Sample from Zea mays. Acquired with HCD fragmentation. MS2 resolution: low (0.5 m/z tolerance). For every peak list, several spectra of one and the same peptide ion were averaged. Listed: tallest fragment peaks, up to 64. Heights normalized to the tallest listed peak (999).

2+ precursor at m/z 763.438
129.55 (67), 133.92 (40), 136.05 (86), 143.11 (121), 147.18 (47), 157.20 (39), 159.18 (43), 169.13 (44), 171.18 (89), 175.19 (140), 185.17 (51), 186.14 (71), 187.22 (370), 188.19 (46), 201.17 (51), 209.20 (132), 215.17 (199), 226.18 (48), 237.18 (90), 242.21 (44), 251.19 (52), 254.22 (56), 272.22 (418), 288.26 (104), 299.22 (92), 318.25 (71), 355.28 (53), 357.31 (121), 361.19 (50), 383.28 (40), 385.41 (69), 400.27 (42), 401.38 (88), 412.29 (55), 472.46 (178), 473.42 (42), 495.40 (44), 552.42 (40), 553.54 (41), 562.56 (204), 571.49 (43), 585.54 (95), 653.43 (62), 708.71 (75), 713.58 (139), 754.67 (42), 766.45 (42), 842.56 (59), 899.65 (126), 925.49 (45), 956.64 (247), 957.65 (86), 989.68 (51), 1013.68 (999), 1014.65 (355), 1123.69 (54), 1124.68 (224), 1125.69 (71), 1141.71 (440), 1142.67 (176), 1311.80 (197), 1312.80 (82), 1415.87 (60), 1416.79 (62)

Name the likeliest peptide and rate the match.
TLGLQGGGEQIAIIR
P(correct): 99%
Other possibilities: n/a

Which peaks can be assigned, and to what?
1013.68 -> y10 | 1141.71 -> y11 | 272.22 -> b3 | 187.22 -> a2 | 1014.65 -> y10 iso1 | 956.64 -> y9 | 1124.68 -> y11-NH3 | 562.56 -> y11-H2O(2+) | 215.17 -> b2 | 1311.80 -> y13 | 472.46 -> y4 | 1142.67 -> y11 iso1 | 175.19 -> y1 | 713.58 -> y6 | 899.65 -> y8 | 357.31 -> a4 | 288.26 -> y2 | 585.54 -> y5 | 401.38 -> y3 | 957.65 -> y9 iso1 | 1312.80 -> y13 iso1 | 1125.69 -> b12 | 385.41 -> b4 | 842.56 -> y7 | 254.22 -> b3-H2O | 1123.69 -> y11-H2O | 495.40 -> b5-H2O | 571.49 -> y11(2+) | 754.67 -> p-H2O(2+) | 473.42 -> y4 iso1 | 552.42 -> b6-H2O | 383.28 -> y3-H2O | 157.20 -> y1-H2O

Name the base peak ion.
m/z 1013.68 = y10; the last 10 residues (GGGEQIAIIR), charge 1+.

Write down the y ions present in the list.
y1, y2, y3, y4, y5, y6, y7, y8, y9, y10, y11 and y13.

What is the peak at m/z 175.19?
m/z 175.19 is due to y1, that is, the last residue (R), charge 1+.

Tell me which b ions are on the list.
b2, b3, b4 and b12.